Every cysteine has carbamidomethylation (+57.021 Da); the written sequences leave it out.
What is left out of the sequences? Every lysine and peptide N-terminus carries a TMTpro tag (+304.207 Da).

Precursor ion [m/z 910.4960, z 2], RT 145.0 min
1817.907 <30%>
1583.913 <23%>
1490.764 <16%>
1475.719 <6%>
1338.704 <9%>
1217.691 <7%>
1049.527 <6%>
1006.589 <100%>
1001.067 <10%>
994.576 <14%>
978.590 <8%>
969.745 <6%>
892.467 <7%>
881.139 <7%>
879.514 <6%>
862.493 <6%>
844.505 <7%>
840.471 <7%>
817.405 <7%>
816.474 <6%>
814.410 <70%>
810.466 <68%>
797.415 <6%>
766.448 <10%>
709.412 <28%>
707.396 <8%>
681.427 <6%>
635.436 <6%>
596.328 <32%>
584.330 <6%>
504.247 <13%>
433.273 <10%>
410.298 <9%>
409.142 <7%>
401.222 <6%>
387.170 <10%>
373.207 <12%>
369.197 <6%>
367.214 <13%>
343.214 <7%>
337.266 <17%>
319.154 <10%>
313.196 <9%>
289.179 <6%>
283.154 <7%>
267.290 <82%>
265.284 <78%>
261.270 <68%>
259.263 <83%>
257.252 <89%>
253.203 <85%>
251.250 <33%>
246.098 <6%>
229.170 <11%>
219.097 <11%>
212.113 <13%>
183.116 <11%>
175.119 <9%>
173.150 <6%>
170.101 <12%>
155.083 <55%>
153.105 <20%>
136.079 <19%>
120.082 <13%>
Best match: AGYITPVPGGVGPMTV
Confidence: moderate
Observed mass: 1818.977 Da
Peak labels: 1006.59 is b_7, 814.41 is y_9, 810.47 is b_5, 596.33 is b_3, 709.41 is b_4, 504.25 is y_5, 387.17 is internal GPMT, 433.27 is b_2, 978.59 is a_7, 1217.69 is b_10, 681.43 is a_4

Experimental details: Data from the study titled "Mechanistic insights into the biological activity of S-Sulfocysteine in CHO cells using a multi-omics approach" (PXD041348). The sample under study is from Cricetulus griseus. Protein cleavage by trypsin. Instrument | timsTOF Pro.